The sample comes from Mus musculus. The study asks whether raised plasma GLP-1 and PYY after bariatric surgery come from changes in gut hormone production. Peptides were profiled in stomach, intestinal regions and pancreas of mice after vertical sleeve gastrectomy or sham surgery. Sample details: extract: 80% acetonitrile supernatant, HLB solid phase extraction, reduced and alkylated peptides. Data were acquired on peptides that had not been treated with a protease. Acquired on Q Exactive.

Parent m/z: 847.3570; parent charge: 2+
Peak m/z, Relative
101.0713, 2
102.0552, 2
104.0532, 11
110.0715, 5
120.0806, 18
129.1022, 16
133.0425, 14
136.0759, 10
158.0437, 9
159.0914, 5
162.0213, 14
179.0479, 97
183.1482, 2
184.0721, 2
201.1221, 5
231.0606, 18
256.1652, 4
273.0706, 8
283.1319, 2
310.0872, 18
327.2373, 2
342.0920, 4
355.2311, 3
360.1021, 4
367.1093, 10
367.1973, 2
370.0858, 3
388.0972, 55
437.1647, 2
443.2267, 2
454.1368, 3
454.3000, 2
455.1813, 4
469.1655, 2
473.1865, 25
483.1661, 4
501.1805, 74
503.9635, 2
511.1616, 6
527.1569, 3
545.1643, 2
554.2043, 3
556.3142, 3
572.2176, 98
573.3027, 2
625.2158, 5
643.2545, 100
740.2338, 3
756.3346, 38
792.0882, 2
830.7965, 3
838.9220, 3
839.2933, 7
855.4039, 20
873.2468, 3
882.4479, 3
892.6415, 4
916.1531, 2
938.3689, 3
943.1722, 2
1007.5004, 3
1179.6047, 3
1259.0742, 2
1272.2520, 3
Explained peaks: {"104.0532": "imm M", "133.0425": "imm C(cam)", "158.0437": "b1", "179.0479": "y1", "231.0606": "internal DD", "256.1652": "internal IAA", "273.0706": "b2", "310.0872": "y2", "355.2311": "internal AALV", "360.1021": "a3", "367.1093": "y3", "370.0858": "b3-H2O", "388.0972": "b3", "454.1368": "y4", "473.1865": "a4", "483.1661": "b4-H2O", "501.1805": "b4", "511.1616": "y5", "554.2043": "b5-H2O", "572.2176": "b5", "643.2545": "b6", "740.2338": "y7", "756.3346": "b7", "839.2933": "y8", "855.4039": "b8", "938.3689": "y9"}
Proposed peptide: [Acetyl]-DDDIAALVVDNGSGMC[Carbamidomethyl]
Confidence: 0.99
PTMs: acetylation on the N-terminus and carbamidomethylation on C16
Formula: C67H108N18O29S2
Precursor mass error: +1.4 ppm
Bonds covered: 14 of 15
Protein match: Actin, cytoplasmic 1 (Actb, P60710)
Residues: 2-17